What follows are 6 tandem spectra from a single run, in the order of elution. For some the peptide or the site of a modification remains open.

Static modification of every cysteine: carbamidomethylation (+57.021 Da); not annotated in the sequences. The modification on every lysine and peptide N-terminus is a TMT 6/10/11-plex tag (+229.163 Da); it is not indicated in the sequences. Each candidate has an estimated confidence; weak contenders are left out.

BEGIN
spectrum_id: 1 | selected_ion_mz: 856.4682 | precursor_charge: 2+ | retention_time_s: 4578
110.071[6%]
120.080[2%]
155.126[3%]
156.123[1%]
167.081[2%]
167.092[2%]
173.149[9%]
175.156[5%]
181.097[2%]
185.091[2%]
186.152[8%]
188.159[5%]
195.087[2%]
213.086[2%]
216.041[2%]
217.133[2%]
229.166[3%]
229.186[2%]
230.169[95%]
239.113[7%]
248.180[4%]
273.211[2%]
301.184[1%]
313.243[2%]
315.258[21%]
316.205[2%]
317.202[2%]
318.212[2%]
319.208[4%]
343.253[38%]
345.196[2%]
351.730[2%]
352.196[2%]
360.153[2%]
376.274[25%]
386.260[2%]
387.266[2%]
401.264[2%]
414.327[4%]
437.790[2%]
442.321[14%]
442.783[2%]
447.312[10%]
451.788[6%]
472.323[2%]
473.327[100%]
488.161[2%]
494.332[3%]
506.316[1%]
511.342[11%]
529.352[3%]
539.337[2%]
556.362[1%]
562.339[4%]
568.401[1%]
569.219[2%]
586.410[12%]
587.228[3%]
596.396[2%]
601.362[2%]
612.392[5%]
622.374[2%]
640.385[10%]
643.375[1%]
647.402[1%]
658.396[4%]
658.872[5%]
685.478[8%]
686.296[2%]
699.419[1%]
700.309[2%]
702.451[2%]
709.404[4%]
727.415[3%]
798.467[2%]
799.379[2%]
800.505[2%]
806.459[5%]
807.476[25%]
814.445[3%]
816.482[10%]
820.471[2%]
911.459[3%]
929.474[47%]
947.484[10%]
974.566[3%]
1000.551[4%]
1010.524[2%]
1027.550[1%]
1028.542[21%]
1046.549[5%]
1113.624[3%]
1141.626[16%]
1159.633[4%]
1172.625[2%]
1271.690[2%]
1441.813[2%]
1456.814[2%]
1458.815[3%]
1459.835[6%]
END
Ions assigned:
m/z 376.274: y1 +K
m/z 473.327: y2 +P
m/z 586.410: y3 +L
m/z 685.478: y4 +V
m/z 800.505: y5 +D
m/z 343.253: b1 +L
m/z 442.321: b2 +V
m/z 529.352: b3 +S
m/z 658.396: b4 +E
m/z 568.401: y3-H2O
m/z 1172.625: y9-H3PO4
m/z 1271.690: y10-H3PO4
m/z 511.342: b3-H2O
m/z 640.385: b4-H2O
m/z 727.415: b5-H3PO4
m/z 814.445: b6-H3PO4
m/z 929.474: b7-H3PO4
m/z 1028.542: b8-H3PO4
m/z 1141.626: b9-H3PO4
m/z 315.258: a1
m/z 414.327: a2
m/z 807.476: parent-H3PO4(2+)
m/z 230.169: intact tag
Plausible peptides:
#1 LVSES(ph)SDVLPK, probability 55%
#2 LVSESS(ph)DVLPK, probability 30%
#3 LVS(ph)ESSDVLPK, probability 10%
The doubt is over which residue is modified.
Neutral mass: 1710.922 Da

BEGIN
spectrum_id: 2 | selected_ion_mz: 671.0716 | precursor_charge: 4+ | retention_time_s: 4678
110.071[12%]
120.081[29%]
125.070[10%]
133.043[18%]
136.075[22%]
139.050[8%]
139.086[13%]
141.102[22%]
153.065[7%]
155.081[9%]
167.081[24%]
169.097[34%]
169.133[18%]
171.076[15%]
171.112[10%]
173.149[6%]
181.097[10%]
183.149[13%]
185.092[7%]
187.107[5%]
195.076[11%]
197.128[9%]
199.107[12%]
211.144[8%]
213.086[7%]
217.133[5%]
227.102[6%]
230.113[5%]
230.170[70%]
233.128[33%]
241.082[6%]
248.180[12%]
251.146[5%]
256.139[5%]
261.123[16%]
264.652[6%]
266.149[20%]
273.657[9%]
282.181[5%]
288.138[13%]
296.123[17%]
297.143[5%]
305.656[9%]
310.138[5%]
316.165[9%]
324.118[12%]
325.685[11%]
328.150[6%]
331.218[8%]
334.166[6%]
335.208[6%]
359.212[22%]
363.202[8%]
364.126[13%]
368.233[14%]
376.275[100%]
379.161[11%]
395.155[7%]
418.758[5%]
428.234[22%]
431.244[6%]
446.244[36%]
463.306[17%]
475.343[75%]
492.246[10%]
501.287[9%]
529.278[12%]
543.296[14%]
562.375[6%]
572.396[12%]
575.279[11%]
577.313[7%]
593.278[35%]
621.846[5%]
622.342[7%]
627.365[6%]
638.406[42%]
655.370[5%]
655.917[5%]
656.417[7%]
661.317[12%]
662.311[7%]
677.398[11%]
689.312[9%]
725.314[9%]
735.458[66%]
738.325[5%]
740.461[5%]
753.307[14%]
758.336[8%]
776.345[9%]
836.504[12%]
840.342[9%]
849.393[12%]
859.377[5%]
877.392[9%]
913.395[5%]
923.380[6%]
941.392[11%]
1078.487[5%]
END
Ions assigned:
m/z 376.275: y1 +K
m/z 475.343: y2 +V
m/z 638.406: y3 +Y
m/z 735.458: y4 +P
m/z 368.233: y4(2+)
m/z 836.504: y5 +T
m/z 418.758: y5(2+)
m/z 359.212: b1 +E
m/z 446.244: b2 +S
m/z 593.278: b3 +M(ox)
m/z 753.307: b4 +C
m/z 840.342: b5 +S
m/z 941.392: b6 +T
m/z 428.234: b2-H2O
m/z 529.278: b3-CH4SO
m/z 689.312: b4-CH4SO
m/z 776.345: b5-CH4SO
m/z 877.392: b6-CH4SO
m/z 923.380: b6-H2O
m/z 331.218: a1
m/z 725.314: a4
m/z 913.395: a6
m/z 310.138: internal PET-H2O
m/z 316.165: internal PAF
m/z 328.150: internal PET
m/z 364.126: internal PVS(ph)
m/z 120.081: immonium F
m/z 133.043: immonium C(cam)
m/z 136.075: immonium Y
m/z 230.170: intact tag
Plausible peptides:
#1 ESM(ox)CSTPAFPVS(ph)PETPYVK, probability 65%
#2 ESM(ox)CST(ph)PAFPVSPETPYVK, probability 30%
The doubt is over which residue is modified.
Neutral mass: 2680.257 Da

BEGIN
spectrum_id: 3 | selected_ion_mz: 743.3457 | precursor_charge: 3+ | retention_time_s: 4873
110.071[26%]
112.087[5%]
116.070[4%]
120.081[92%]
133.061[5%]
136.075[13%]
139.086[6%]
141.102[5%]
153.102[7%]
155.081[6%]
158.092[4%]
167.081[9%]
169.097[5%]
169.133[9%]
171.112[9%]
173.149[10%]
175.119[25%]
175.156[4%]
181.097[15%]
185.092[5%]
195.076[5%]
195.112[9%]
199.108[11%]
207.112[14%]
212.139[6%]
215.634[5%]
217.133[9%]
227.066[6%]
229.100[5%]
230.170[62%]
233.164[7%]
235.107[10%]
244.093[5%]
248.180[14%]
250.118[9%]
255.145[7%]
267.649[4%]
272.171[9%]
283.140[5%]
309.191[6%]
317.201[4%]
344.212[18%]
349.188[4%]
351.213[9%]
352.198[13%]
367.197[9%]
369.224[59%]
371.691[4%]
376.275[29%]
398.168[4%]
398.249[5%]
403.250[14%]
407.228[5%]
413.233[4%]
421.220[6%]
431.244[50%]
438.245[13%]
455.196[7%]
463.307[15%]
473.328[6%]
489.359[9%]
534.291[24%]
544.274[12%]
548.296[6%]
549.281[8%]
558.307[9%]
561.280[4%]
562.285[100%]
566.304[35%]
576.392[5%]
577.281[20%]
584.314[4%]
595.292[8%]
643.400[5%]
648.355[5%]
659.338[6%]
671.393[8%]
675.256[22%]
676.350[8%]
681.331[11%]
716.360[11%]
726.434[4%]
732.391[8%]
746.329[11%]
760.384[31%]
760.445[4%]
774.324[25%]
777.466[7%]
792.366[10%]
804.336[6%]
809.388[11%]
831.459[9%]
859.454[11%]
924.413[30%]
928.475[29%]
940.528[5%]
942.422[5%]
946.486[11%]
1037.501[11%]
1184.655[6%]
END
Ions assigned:
m/z 175.119: y1 +R
m/z 272.171: y2 +P
m/z 369.224: y3 +P
m/z 344.212: b1 +N
m/z 431.244: b2 +S
m/z 562.285: b3 +M
m/z 659.338: b4 +P
m/z 760.384: b5 +T
m/z 859.454: b6 +V
m/z 946.486: b7 +S
m/z 158.092: y1-NH3
m/z 255.145: y2-NH3
m/z 351.213: y3-H2O
m/z 352.198: y3-NH3
m/z 438.245: y4-H3PO4
m/z 566.304: y5-H3PO4
m/z 681.331: y6-H3PO4
m/z 809.388: y7-H3PO4
m/z 924.413: y8-H3PO4
m/z 1037.501: y9-H3PO4
m/z 413.233: b2-H2O
m/z 544.274: b3-H2O
m/z 928.475: b7-H2O
m/z 403.250: a2
m/z 534.291: a3
m/z 732.391: a5
m/z 831.459: a6
m/z 171.112: internal PT-CO
m/z 181.097: internal PT-H2O
m/z 195.112: internal PP
m/z 199.108: internal PT
m/z 207.112: internal SF-CO
m/z 229.100: internal MP
m/z 235.107: internal SF
m/z 244.093: internal DQ
m/z 112.087: immonium R-NH3
m/z 120.081: immonium F
m/z 230.170: intact tag
Plausible peptides:
#1 NSMPTVSFLDQDQS(ph)PPR, probability 99%
Share of listed intensity explained: 61%
Bond coverage: 10 of 16
Neutral mass: 2227.015 Da
Residues the ladder does not order: F8-S14

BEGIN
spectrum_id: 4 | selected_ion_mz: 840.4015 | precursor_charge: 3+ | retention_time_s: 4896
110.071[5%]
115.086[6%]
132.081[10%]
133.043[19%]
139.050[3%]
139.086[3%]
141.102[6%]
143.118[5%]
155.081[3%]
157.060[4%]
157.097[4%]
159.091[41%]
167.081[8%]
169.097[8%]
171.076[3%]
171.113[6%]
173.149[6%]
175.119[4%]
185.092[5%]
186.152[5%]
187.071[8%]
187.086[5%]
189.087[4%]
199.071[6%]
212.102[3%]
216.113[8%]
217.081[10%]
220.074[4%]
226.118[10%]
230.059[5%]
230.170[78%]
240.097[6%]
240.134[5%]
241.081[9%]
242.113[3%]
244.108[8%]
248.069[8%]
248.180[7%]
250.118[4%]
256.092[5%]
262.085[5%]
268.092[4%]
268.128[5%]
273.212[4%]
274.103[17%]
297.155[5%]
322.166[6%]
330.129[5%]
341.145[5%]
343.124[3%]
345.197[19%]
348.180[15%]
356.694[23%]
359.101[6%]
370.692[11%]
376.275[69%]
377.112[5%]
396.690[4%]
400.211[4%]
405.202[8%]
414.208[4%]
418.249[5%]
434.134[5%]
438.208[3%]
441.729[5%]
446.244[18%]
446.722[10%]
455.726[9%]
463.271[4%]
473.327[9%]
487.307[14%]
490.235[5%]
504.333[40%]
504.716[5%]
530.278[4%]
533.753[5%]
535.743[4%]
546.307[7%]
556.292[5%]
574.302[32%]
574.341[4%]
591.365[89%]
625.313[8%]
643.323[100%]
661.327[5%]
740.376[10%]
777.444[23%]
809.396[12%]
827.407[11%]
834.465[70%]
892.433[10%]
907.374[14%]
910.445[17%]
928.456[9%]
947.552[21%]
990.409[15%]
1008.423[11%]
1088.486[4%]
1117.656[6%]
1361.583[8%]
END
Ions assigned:
m/z 376.275: y1 +K
m/z 504.333: y2 +Q
m/z 591.365: y3 +S
m/z 777.444: y4 +W
m/z 834.465: y5 +G
m/z 947.552: y6 +L
m/z 1117.656: y8 +GL
m/z 345.197: b1 +D
m/z 446.244: b2 +T
m/z 574.302: b3 +Q
m/z 487.307: y2-NH3
m/z 574.341: y3-NH3
m/z 556.292: b3-H2O
m/z 643.323: b4-H3PO4
m/z 740.376: b5-H3PO4
m/z 827.407: b6-H3PO4
m/z 907.374: b6-H2O
m/z 928.456: b7-H3PO4
m/z 1008.423: b7-H2O
m/z 1088.486: b8-H3PO4
m/z 1361.583: b11-H3PO4
m/z 418.249: a2
m/z 546.307: a3
m/z 143.118: internal GL-CO
m/z 157.097: internal PS-CO
m/z 167.081: internal PS-H2O
m/z 171.076: internal ST-H2O
m/z 171.113: internal GL
m/z 185.092: internal PS
m/z 187.071: internal EG
m/z 189.087: internal ST
m/z 199.071: internal SE-H2O
m/z 216.113: internal GW-CO
m/z 217.081: internal SE
m/z 220.074: internal CS-CO
m/z 230.059: internal CS-H2O
m/z 244.108: internal GW
m/z 248.069: internal CS
m/z 256.092: internal SEG-H2O
m/z 262.085: internal TC
m/z 274.103: internal SEG
m/z 359.101: internal CSE-H2O
m/z 377.112: internal CSE
m/z 434.134: internal CSEG
m/z 133.043: immonium C(cam)
m/z 159.091: immonium W
m/z 230.170: intact tag
Plausible peptides:
#1 DTQS(ph)PSTCSEGLLGWSQK, probability 99%
Share of listed intensity explained: 71%
Bond coverage: 10 of 17
Neutral mass: 2518.183 Da
Residues the ladder does not order: S4-E10, G11-L12

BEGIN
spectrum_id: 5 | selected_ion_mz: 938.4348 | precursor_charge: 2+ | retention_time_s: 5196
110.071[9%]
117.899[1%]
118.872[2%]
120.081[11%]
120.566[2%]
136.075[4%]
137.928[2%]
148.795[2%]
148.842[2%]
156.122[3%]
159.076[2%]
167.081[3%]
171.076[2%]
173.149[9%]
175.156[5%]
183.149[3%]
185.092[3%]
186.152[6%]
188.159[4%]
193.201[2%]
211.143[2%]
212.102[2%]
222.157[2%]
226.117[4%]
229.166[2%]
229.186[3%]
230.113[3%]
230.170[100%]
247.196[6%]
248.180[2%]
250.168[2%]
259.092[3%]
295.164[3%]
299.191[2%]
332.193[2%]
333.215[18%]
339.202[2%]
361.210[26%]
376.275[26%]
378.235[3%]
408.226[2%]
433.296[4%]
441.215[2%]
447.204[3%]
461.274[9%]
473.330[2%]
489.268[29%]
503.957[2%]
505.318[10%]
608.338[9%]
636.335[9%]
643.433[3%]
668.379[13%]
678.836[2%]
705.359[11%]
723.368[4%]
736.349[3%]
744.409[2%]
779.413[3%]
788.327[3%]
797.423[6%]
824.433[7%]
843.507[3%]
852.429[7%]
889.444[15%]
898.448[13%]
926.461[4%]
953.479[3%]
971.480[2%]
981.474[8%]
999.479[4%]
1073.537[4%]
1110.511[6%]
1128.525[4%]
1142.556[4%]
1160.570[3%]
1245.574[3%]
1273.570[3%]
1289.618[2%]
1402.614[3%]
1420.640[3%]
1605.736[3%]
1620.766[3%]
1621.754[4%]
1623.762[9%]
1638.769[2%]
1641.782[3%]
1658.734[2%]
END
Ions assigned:
m/z 376.275: y1 +K
m/z 505.318: y2 +E
m/z 668.379: y3 +Y
m/z 797.423: y4 +E
m/z 926.461: y5 +E
m/z 1073.537: y6 +F
m/z 361.210: b1 +M
m/z 489.268: b2 +Q
m/z 636.335: b3 +F
m/z 779.413: y4-H2O
m/z 1142.556: y7-H3PO4
m/z 1289.618: y8-H3PO4
m/z 705.359: b4-H3PO4
m/z 852.429: b5-H3PO4
m/z 981.474: b6-H3PO4
m/z 1110.511: b7-H3PO4
m/z 1273.570: b8-H3PO4
m/z 1402.614: b9-H3PO4
m/z 333.215: a1
m/z 461.274: a2
m/z 608.338: a3
m/z 889.444: parent-H3PO4(2+)
m/z 259.092: internal EE
m/z 120.081: immonium F
m/z 136.075: immonium Y
m/z 230.170: intact tag
Plausible peptides:
#1 MQFS(ph)FEEYEK, probability 99%
Share of listed intensity explained: 63%
Bond coverage: 9 of 9
Neutral mass: 1874.855 Da
Residues the ladder does not order: none

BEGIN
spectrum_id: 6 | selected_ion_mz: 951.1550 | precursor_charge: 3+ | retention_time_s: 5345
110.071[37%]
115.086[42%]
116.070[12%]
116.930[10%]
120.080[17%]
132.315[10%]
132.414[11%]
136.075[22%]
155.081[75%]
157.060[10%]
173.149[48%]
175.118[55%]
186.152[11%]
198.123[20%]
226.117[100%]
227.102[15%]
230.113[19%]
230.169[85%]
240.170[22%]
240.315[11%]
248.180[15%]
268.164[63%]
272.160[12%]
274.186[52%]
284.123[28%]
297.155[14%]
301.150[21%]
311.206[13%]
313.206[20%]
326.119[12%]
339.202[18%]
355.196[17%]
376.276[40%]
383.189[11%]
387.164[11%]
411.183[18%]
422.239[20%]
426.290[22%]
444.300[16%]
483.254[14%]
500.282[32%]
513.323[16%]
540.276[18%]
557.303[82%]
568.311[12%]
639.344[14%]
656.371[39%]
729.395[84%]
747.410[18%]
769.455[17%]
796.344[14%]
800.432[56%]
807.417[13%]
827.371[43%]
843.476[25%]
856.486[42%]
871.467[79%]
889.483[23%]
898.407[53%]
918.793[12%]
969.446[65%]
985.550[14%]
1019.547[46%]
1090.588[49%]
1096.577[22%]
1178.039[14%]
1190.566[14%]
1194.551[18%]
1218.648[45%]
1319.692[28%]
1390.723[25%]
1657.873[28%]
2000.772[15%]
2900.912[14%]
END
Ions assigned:
m/z 175.118: y1 +R
m/z 274.186: y2 +V
m/z 500.282: y4 +PE
m/z 557.303: y5 +G
m/z 656.371: y6 +V
m/z 769.455: y7 +L
m/z 856.486: y8 +S
m/z 1019.547: y9 +Y
m/z 1090.588: y10 +A
m/z 1218.648: y11 +Q
m/z 1319.692: y12 +T
m/z 1390.723: y13 +A
m/z 1657.873: y16 +PGL
m/z 411.183: b1 +T(ph)
m/z 827.371: b5
m/z 898.407: b6 +A
m/z 969.446: b7 +A
m/z 1194.551: b9 +PQ
m/z 483.254: y4-NH3
m/z 540.276: y5-NH3
m/z 639.344: y6-NH3
m/z 426.290: b2-H3PO4
m/z 513.323: b3-H3PO4
m/z 729.395: b5-H3PO4
m/z 800.432: b6-H3PO4
m/z 871.467: b7-H3PO4
m/z 1096.577: b9-H3PO4
m/z 383.189: a1
m/z 155.081: internal PG
m/z 198.123: internal PQ-CO
m/z 226.117: internal PQ
m/z 227.102: internal PE
m/z 230.113: internal TQ
m/z 268.164: internal PGL
m/z 284.123: internal GPE
m/z 297.155: internal APQ
m/z 301.150: internal ATQ
m/z 339.202: internal PGLA
m/z 568.311: internal PGLATQ
m/z 136.075: immonium Y
m/z 230.169: intact tag
Plausible peptides:
#1 T(ph)LSTDAAPQPGLATQAYSLVGPEVR, probability 65%
#2 TLS(ph)TDAAPQPGLATQAYSLVGPEVR, probability 25%
The doubt is over which residue is modified.
Neutral mass: 2850.443 Da

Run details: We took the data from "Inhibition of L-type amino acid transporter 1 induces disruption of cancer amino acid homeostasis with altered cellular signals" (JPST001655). The sample is from Homo sapiens. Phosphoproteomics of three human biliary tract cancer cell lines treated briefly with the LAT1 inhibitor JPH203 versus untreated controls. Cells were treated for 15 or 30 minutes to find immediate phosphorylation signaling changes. Conditions of this sample: material: biliary tract cancer cells; strain: KKU-100; time: 15 min; extract: Fe(III)-IMAC phosphopeptide enrichment. The digestion used trypsin. The instrument was Q Exactive.